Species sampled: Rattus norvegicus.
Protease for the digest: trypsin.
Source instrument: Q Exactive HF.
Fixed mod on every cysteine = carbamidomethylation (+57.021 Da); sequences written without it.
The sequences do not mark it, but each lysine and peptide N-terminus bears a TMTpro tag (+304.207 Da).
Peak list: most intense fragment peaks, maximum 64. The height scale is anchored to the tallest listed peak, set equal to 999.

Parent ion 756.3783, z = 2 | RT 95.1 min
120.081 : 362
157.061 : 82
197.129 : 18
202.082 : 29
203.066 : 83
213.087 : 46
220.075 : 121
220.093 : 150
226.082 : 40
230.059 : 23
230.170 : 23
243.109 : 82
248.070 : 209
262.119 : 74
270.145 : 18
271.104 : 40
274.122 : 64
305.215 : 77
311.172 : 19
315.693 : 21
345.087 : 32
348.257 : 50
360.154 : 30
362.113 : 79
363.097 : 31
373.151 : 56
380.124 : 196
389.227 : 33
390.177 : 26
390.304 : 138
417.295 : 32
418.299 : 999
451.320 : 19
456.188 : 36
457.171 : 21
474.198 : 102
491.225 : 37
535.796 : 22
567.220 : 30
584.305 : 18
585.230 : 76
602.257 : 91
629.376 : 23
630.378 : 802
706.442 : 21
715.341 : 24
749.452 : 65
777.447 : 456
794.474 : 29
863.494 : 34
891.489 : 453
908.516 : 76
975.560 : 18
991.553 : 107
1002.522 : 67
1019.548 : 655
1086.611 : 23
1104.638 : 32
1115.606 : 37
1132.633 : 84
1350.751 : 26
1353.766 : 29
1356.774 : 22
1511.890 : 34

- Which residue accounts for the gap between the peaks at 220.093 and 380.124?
  Gap 160.031: cysteine (C) with carbamidomethylation, residue mass 160.031.

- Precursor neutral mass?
  1510.742 Da, i.e. (m/z − 1.00728) × 2.

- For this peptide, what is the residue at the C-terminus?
  Asparagine, symbol N.

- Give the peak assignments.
  - y2 +SN, 220.09
- y3 +C, 380.12
- b1 +L, 418.30
- b3 +PD, 630.38
- b4 +F, 777.45
- b5 +N, 891.49
- b6 +Q, 1019.55
- b7 +I, 1132.63
- y2-H2O, 202.08
- y2-NH3, 203.07
- y3-H2O, 362.11
- y3-NH3, 363.10
- b6-NH3, 1002.52
- b7-NH3, 1115.61
- a1, 390.30
- a4, 749.45
- a5, 863.49
- a6, 991.55
- a7, 1104.64
- internal-PD, 213.09
- internal-CS-CO, 220.08
- internal-CS-H2O, 230.06
- internal-NQ, 243.11
- internal-CS, 248.07
- internal-FN, 262.12
- internal-IC, 274.12
- internal-PDF, 360.15
- internal-FNQ, 390.18
- internal-PDFN, 474.20
- internal-PDFNQ, 602.26
- internal-PDFNQI, 715.34
- imm. F, 120.08
- intact tag, 305.22

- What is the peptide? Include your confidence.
  LPDFNQICSN
Conf.: confident